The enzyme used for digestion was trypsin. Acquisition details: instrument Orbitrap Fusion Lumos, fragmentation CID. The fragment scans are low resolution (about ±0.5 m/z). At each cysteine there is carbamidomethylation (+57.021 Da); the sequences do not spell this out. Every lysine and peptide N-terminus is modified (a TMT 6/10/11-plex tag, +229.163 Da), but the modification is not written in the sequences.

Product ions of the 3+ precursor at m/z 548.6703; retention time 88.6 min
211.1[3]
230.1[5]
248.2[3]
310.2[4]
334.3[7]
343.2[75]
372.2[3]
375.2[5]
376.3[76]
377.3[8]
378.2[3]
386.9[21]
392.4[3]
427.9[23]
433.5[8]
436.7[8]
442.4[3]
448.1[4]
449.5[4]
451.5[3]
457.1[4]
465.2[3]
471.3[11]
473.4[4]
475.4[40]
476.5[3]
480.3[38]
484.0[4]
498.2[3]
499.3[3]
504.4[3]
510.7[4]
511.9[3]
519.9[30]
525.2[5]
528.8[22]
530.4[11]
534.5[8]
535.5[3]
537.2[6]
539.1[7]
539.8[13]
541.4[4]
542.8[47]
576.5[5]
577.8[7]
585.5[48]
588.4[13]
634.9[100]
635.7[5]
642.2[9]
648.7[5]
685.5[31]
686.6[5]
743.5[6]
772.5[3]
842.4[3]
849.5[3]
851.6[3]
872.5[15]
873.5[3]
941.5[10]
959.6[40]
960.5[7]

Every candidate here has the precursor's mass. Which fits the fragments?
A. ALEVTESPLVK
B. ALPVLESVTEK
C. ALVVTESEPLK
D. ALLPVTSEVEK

ALEVTESPLVK, choice A.

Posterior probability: 99%
Labelled peaks:
ion	m/z
y1	376.3
y2	475.4
y3	588.4
y4	685.5
y4^2+	343.2
y5	772.5
y5^2+	386.9
b5	743.5
b5^2+	372.2
b6	872.5
b6^2+	436.7
b7	959.6
b7^2+	480.3
b8^2+	528.8
b9^2+	585.5
b10^2+	634.9
b6-18^2+	427.9
b7-18	941.5
b7-18^2+	471.3
b8-18^2+	519.9
p-18^3+	542.8
y1 M+1	377.3
y2 M+1	476.5
y4 M+1	686.6
b6 M+1	873.5
b7 M+1	960.5